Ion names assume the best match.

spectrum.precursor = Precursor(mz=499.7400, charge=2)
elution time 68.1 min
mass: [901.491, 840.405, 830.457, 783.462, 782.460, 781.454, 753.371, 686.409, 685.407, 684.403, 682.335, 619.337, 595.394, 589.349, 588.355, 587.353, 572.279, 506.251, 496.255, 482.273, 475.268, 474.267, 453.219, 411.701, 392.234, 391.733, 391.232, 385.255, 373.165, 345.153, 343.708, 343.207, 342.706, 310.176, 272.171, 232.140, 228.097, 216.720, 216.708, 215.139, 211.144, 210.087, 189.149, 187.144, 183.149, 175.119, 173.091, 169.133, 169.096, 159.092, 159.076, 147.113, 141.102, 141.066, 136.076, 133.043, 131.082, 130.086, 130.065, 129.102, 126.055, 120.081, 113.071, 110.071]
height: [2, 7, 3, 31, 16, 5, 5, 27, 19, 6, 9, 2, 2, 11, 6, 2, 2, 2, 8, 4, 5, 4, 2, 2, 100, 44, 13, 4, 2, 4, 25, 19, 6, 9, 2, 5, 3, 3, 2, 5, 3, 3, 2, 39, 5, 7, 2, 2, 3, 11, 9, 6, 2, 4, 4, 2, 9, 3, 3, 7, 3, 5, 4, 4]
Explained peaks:
- 147.113: y(1)
- 310.176: y(2)
- 496.255: y(3)
- 682.335: y(4)
- 753.371: y(5)
- 840.405: y(6)
- 159.076: b(2)
- 129.102: y(1)-H2O
- 130.086: y(1)-NH3
- 411.701: y(6)-H2O++
- 141.066: b(2)-H2O
- 228.097: b(3)-H2O
- 131.082: a(2)
- 136.076: immonium Y
- 159.092: immonium W
Hits:
1. GTSAWWYK (confidence 99%)
Precursor mass error: -0.3 ppm
Share of listed intensity explained: 17%
Backbone bonds with an ion: 6 of 7
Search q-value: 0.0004
Source protein: Uncharacterized integral membrane protein (A0A0F7SY06)
Residues: 32-39
Measured neutral mass: 997.465 Da
Order not fixed by the main ion series: G1-T2
Probable second peptide in the scan: TIPPLLEGR (2+, m/z 498.30): y(1) 175.119, b(2) 215.139, y(2) 232.140, y(4) 474.267, y(5) 587.353, y(6) 684.403, y(7) 781.454

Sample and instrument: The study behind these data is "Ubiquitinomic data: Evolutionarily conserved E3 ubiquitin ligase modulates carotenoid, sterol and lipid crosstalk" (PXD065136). The sample derives from Phaffia rhodozyma. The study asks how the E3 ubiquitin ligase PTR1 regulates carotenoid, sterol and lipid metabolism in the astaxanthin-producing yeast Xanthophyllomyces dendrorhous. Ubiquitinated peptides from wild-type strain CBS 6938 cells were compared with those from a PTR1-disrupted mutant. The sample: strain: CBS 6938; genotype: wild type; material: cells; time: 12 h culture; extract: K-ε-GG ubiquitin remnant peptide enrichment. Digested with trypsin. Which instrument and fragmentation? Q Exactive HF-X and HCD.